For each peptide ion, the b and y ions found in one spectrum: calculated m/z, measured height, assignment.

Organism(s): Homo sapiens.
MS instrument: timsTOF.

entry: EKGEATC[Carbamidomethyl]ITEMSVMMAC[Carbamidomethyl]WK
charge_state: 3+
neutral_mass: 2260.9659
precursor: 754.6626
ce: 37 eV
masses: [333.192,515.246,564.260,695.300,776.324,826.341,889.408,965.398,974.411,990.456,1012.441,1119.499]
heights: [69,69,55,71,12,100,63,62,39,40,57,65]
label: ["y(2)","b(5)","y(4)","y(5)","b(7)","y(6)","b(8)","b(17)²⁺","y(16)²⁺","b(9)","y(8)","b(10)"]

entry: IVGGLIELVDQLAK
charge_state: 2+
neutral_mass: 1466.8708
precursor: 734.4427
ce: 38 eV
masses: [270.181,327.203,440.287,459.293,553.371,574.320,673.388,682.413,786.472,915.515,1028.599,1198.704,1255.726]
heights: [30,83,74,100,34,35,29,18,40,77,31,35,15]
label: ["b(3)","b(4)","b(5)","y(4)","b(6)","y(5)","y(6)","b(7)","y(7)","y(8)","y(9)","y(11)","y(12)"]

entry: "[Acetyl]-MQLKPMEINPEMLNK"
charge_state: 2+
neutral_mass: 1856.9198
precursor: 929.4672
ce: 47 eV
masses: [261.156,302.117,374.240,415.201,505.280,543.296,634.323,640.349,731.376,845.419,958.503,1127.559,1218.586,1315.638,1443.733,1484.695]
heights: [100,80,75,47,57,57,57,62,82,52,97,62,48,51,37,19]
label: ["y(2)","b(2)","y(3)","b(3)","y(4)","b(4)","y(5)","b(5)","y(6)","y(7)","y(8)","b(9)","y(10)","y(11)","y(12)","b(12)"]

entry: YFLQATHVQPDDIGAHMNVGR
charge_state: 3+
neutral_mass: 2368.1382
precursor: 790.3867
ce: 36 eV
masses: [311.139,357.179,421.208,424.223,445.252,477.751,535.264,552.282,576.292,623.319,641.304,705.333,708.333,713.351,784.388,823.397,841.410,861.425,873.921,897.434,909.439,954.494,960.494,973.469,1030.010,1069.521,1088.552,1184.548,1281.600,1508.727]
heights: [36,49,55,60,54,59,46,38,54,52,83,57,47,29,100,69,72,12,74,30,38,19,26,51,33,19,29,38,18,16]
label: ["b(2)","y(6)²⁺","y(8)²⁺","b(3)","y(4)","y(9)²⁺","y(10)²⁺","b(4)","y(5)","b(5)","y(12)²⁺","y(13)²⁺","b(12)²⁺","y(6)","y(7)","y(15)²⁺","y(8)","b(7)","y(16)²⁺","b(16)²⁺","y(17)²⁺","y(9)","b(8)","y(18)²⁺","y(19)²⁺","y(10)","b(9)","y(11)","y(12)","y(14)"]

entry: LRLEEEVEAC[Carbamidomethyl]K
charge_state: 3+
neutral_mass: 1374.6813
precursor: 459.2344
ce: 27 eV
masses: [321.184,378.181,512.319,606.292,615.295,631.806,641.362,770.404,998.515]
heights: [66,83,48,93,97,100,92,72,73]
label: ["b(5)²⁺","y(3)","b(4)","y(5)","b(10)²⁺","y(10)²⁺","b(5)","b(6)","b(8)"]

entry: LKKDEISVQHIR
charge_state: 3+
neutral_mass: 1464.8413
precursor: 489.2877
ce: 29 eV
masses: [288.203,370.214,425.262,426.756,485.308,548.791,553.320,612.838,614.351,652.389,676.886,727.435,739.421,814.467,852.505,1096.575]
heights: [52,61,29,55,59,100,53,68,44,56,60,51,52,42,16,23]
label: ["y(2)","y(6)²⁺","y(3)","y(7)²⁺","b(4)","y(9)²⁺","y(4)","y(10)²⁺","b(5)","y(5)","y(11)²⁺","b(6)","y(6)","b(7)","y(7)","y(9)"]